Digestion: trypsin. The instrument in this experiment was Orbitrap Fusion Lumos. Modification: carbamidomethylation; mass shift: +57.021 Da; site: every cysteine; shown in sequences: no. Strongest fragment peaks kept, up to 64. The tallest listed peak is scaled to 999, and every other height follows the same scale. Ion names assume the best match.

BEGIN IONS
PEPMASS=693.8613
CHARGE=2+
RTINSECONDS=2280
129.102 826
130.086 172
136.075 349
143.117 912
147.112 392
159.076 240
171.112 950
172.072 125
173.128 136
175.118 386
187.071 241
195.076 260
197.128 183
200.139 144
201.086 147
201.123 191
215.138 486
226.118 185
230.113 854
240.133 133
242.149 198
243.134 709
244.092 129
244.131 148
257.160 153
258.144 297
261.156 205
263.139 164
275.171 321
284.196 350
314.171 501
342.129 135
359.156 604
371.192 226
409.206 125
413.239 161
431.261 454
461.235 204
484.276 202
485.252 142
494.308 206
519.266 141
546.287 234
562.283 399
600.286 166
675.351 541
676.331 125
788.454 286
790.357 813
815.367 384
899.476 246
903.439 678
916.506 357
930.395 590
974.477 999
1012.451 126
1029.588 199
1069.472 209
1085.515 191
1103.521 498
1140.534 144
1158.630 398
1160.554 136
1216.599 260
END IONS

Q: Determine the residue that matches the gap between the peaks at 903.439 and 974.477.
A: The residue matching the gap of 71.038 is alanine (A), residue mass 71.037.

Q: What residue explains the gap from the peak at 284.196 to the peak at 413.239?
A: The spacing comes out at 129.043. That corresponds to glutamate (E), residue mass 129.043.

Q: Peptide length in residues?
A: Peptide length = 13 residues.

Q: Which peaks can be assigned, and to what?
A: 974.477 y9, 171.112 b2, 143.117 a2, 129.102 y1-18, 790.357 y7, 903.439 y8, 314.171 LEA internal, 1103.521 y10, 431.261 y4, 147.112 y1, 284.196 b3, 275.171 y2, 258.144 y2-17, 1216.599 y11, 546.287 y5, 484.276 b5, 1085.515 y10-18, 130.086 y1-17, 600.286 y11-17^2+, 413.239 b4, 257.160 y2-18

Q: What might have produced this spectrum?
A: AVLEAIDEDGVQK [confident]

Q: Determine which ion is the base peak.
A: The peak at m/z 974.477 is assigned to y9, which represents the last 9 residues (AIDEDGVQK), charge 1+.

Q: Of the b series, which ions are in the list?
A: b2, b3, b4 and b5.

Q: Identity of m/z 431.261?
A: You are looking at y4 at m/z 431.261, which corresponds to the last 4 residues (GVQK), charge 1+.